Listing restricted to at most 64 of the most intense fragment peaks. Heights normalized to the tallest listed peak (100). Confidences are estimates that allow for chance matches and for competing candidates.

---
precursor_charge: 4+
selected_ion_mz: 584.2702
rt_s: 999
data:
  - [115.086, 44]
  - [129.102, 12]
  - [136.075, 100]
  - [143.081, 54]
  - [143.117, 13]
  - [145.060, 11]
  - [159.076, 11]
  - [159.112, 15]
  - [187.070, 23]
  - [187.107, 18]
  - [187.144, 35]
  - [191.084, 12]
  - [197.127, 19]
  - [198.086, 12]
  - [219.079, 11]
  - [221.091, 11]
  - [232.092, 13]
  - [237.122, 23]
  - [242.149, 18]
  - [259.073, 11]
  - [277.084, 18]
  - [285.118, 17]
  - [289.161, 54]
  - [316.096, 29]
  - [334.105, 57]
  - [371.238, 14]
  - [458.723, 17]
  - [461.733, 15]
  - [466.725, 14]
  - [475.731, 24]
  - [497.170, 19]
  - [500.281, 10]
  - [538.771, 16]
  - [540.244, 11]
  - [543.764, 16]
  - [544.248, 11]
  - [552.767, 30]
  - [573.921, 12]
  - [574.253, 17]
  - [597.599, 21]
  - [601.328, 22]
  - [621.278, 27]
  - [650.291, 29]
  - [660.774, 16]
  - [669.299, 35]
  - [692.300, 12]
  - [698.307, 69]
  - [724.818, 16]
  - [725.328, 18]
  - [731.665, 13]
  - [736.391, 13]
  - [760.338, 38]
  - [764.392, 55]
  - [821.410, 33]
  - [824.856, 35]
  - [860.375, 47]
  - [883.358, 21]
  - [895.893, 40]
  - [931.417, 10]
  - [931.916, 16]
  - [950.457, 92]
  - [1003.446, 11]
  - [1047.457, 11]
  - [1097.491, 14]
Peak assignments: y3 = 289.161, y7 = 760.338, y8^2 = 458.723, y11^2 = 660.774, y12^2 = 724.818, y14^2 = 824.856, y15^2 = 860.375, y15^3 = 573.921, y16^2 = 895.893, y16^3 = 597.599, y17^2 = 931.417, y17^3 = 621.278, y18^3 = 650.291, y19^2 = 1003.446, y19^3 = 669.299, y20^3 = 698.307, b2 = 143.081, b3 = 242.149, a2 = 115.086, internal-SGS = 232.092, y15^3 iso1 = 574.253, y17^2 iso1 = 931.916
Candidates:
* AAVSGSAAAEAKEC[+57.0215]DRPC[+57.0215]VN[+0.9840]GGR 0.99
Mods: carbamidomethylation on C14, carbamidomethylation on C18 and deamidation on N20
Precursor error: +1.2 ppm
Share of listed intensity explained: 40%
Residues the ladder does not order: E10-A11, E13-D15, P17-N20, G21-R23

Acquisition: Derived from Homo sapiens. Experimental condition: material: urine; clinical group: healthy; extract: protein fraction (ultrafiltration retentate, digested); fraction: fraction 6; method: LC-MS/MS, Q Exactive. Peptides were fragmented with HCD.